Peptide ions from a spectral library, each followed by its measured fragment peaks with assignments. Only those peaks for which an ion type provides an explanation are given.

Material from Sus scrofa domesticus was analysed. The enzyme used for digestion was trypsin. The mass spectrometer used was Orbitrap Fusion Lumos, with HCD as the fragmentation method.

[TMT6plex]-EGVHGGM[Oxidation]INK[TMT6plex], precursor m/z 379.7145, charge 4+
515.302 17 <b3>
487.308 7 <a3>
473.292 3 <y2-NH3>
416.234 7 <b2>
383.706 16 <b6++>
376.275 43 <y1>
359.212 3 <b1>
358.265 2 <y1-H2O>
355.195 12 <b5++>
331.218 23 <a1>
326.684 8 <b4++>
230.170 100 <intact tag>
110.071 77 <immonium H>
Confidence in the match: 0.90

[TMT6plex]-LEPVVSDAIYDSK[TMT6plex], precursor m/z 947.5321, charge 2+
1127.578 5 <y8>
1040.582 4 <b8>
969.545 10 <b7>
925.516 5 <y6>
854.480 2 <y5>
767.487 4 <b5>
741.397 9 <y4>
739.492 3 <a5>
668.419 11 <b4>
640.423 9 <a4>
578.335 4 <y3>
569.350 7 <b3>
569.293 3 <int(PVVSDA)>
498.256 2 <int(PVVSD)>
472.297 30 <b2>
463.308 27 <y2>
445.297 3 <y2-H2O>
444.302 13 <a2>
383.229 2 <int(PVVS)>
376.276 14 <y1>
343.254 26 <b1>
315.259 19 <a1>
302.134 2 <int(VSD)>
296.196 3 <int(PVV)>
284.124 2 <int(VSD-H2O)>
274.103 3 <int(SDA)>
230.170 100 <intact tag>
136.075 3 <immonium Y>
Confidence in the match: 0.99

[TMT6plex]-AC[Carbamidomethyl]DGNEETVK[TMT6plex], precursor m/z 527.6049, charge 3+
1005.415 4 <b7>
876.371 13 <b6>
859.346 3 <b6-NH3>
848.376 8 <a6>
747.329 26 <b5>
719.334 10 <a5>
705.434 6 <y4>
687.424 5 <y4-H2O>
633.286 20 <b4>
576.392 31 <y3>
576.265 32 <b3>
475.344 32 <y2>
461.239 14 <b2>
433.243 4 <a2>
376.276 100 <y1>
359.249 3 <y1-NH3>
301.207 13 <b1>
273.212 5 <a1>
230.170 72 <intact tag>
Confidence in the match: 0.99

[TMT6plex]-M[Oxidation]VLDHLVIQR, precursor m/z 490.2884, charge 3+
880.503 4 <y7>
777.446 5 <b5-CH4SO>
765.474 6 <y6>
704.386 15 <b4>
640.388 71 <b4-CH4SO>
628.414 32 <y5>
589.358 4 <b3>
525.360 10 <b3-CH4SO>
515.330 43 <y4>
476.275 9 <b2>
421.226 6 <b5++>
416.262 18 <y3>
412.276 10 <b2-CH4SO>
399.235 5 <y3-NH3>
377.206 26 <b1>
366.177 4 <int(LDH)>
303.177 4 <y2>
286.151 13 <y2-NH3>
230.170 100 <intact tag>
175.119 23 <y1>
158.092 6 <y1-NH3>
110.071 44 <immonium H>
Confidence in the match: 0.99